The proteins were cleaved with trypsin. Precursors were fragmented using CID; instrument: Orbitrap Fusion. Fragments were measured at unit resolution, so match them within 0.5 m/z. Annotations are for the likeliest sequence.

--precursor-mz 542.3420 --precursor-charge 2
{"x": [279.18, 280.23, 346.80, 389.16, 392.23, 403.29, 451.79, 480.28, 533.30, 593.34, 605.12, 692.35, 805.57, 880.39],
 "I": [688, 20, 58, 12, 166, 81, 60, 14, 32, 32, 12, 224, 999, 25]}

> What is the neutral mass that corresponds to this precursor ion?
Evaluating 2 × (m/z − 1.00728) gives 1082.669 Da.

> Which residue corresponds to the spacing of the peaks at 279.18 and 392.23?
The observed gap, 113.05, agrees with the residue mass of leucine or isoleucine (L/I), 113.08.

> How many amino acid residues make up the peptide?
A total of 7 residues.

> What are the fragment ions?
[(279.18, "y2"), (392.23, "y3"), (480.28, "b2"), (593.34, "b3"), (692.35, "b4"), (346.80, "b4 2+"), (805.57, "b5"), (403.29, "b5 2+"), (451.79, "b6 2+"), (533.30, "p-H2O 2+")]

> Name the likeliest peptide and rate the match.
[TMT6plex]-HILVLPY
Estimated probability: 0.99

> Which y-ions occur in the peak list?
y2 and y3.